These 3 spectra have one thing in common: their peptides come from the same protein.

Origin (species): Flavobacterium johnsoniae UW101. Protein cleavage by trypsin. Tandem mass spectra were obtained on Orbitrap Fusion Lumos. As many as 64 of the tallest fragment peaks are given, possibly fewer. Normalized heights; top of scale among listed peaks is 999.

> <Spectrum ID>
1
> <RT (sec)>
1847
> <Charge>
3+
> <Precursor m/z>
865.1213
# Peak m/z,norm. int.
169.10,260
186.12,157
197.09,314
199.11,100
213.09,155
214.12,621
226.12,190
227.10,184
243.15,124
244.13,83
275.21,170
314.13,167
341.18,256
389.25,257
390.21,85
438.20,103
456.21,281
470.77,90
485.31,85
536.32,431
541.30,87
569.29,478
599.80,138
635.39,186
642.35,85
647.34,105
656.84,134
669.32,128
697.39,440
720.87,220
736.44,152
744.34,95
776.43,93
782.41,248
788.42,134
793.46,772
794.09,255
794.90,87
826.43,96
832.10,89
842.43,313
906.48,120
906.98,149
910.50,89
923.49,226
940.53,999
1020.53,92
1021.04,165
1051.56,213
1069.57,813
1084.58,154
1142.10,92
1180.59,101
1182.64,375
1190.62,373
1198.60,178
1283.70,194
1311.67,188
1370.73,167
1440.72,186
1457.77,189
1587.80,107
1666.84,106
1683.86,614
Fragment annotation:
ion	m/z
a2	186.12
b2-NH3	197.09
internal PE-CO	199.11
internal PD	213.09
b2	214.12
internal PE	227.10
internal NK	243.15
internal DK	244.13
y2	275.21
internal PES	314.13
internal PDK	341.18
y3	389.25
internal FNK	390.21
internal PDKD	456.21
y8(2+)	470.77
internal KDLK	485.31
y4	536.32
internal PDKDL	569.29
y5	635.39
y11(2+)	642.35
b6	669.32
internal PDKDLK	697.39
y6	736.44
y7-NH3	776.43
b7	782.41
y7	793.46
y21(3+)	794.09
y22(3+)	832.10
y15(2+)	842.43
y16(2+)	906.48
y16(2+) isotope	906.98
b8	910.50
y8	940.53
y18(2+)	1020.53
y18(2+) isotope	1021.04
y9-H2O	1051.56
y9	1069.57
y19(2+)	1084.58
y20(2+)	1142.10
y10	1182.64
y21(2+)	1190.62
y11	1283.70
y12	1370.73
y13	1457.77
y15-NH3	1666.84
y15	1683.86
Match: VNPDKDLKPESSTLEFGTVFNKK
Match confidence: 99%

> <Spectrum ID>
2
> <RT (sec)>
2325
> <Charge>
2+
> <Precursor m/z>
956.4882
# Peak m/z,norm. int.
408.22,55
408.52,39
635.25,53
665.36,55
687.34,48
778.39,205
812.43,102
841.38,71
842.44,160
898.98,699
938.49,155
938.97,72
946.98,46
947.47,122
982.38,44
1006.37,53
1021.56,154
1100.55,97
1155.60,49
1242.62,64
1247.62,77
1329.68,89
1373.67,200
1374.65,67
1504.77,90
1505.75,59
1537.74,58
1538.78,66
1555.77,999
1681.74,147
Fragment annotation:
ion	m/z
y3	408.22
y6	665.36
y14(2+)	778.39
y7	812.43
y15(2+)	842.44
y16(2+)	898.98
prec-H2O(2+)	947.47
b10	1100.55
y10	1155.60
y11	1242.62
b11	1247.62
y12	1329.68
b14	1504.77
y14-H2O	1537.74
y14	1555.77
Match: DLKPESSTLEFGTVFNK
Match confidence: 99%

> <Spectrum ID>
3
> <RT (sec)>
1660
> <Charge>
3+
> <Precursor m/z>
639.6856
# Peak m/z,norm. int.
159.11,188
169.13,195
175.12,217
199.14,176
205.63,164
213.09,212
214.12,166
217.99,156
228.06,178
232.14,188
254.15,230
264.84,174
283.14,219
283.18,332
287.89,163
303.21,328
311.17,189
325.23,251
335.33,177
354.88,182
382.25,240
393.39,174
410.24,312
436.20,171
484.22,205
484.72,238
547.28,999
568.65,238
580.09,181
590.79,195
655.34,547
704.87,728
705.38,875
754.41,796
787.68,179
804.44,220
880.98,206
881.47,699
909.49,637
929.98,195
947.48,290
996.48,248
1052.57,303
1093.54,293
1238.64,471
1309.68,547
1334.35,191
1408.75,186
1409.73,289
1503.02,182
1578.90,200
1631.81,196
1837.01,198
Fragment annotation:
ion	m/z
y1	175.12
b3	214.12
internal GPV	254.15
a4	283.18
y2	303.21
b4	311.17
a5	382.25
b5	410.24
y15(3+)	568.65
y11(2+)	655.34
y12(2+)	704.87
y12(2+) isotope	705.38
y13(2+)	754.41
y16(2+)	880.98
y17(2+)	909.49
y8	1052.57
y10	1238.64
y11	1309.68
y12	1408.75
Match: VGGPVVVADAYSLKEEKR
Match confidence: 99%

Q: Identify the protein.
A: PKD domain containing protein (Fjoh_1410, A5FK25).

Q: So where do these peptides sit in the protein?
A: VNPDKDLKPESSTLEFGTVFNKK (152-174), DLKPESSTLEFGTVFNK (157-173), VGGPVVVADAYSLKEEKR (181-198).

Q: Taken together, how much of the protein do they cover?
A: Out of 439 residues, 41; that is 9%.